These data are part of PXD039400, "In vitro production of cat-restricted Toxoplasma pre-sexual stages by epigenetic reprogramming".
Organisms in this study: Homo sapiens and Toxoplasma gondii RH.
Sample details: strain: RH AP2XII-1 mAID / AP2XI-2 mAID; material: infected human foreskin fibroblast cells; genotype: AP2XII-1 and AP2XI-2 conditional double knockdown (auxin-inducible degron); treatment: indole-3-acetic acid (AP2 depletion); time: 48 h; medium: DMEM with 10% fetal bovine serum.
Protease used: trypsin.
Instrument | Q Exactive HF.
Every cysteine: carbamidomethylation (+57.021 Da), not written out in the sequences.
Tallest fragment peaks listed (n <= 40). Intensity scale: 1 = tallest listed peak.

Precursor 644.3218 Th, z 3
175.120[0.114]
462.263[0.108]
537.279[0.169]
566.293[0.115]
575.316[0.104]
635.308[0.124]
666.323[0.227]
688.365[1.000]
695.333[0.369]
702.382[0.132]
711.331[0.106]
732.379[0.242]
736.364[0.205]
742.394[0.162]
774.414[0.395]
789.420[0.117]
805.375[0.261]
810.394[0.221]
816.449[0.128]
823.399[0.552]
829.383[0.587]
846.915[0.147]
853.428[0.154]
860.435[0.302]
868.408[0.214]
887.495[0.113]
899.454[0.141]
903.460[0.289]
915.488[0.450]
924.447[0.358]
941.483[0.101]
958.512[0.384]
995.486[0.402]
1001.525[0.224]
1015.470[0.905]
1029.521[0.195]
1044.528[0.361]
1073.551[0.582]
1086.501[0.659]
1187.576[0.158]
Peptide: TLTHEEVNALQEEVYR, probability 99%
Theoretical neutral mass: 1929.9432 Da
Precursor error: +0.2 ppm
Share of listed intensity explained: 24%
Bond coverage: 8 of 15
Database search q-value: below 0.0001
Source protein: Ferredoxin-fold anticodon binding domain-containing protein (BN1205_008710, V5B1C6)
Position in protein: 833-848
Labelled peaks:
y_1 175.120
y_4 566.293
y_11-H2O²⁺ 666.323
y_5 695.333
b_6 711.331
y_6-H2O 805.375
b_7 810.394
y_6 823.399
b_8 924.447
b_9 995.486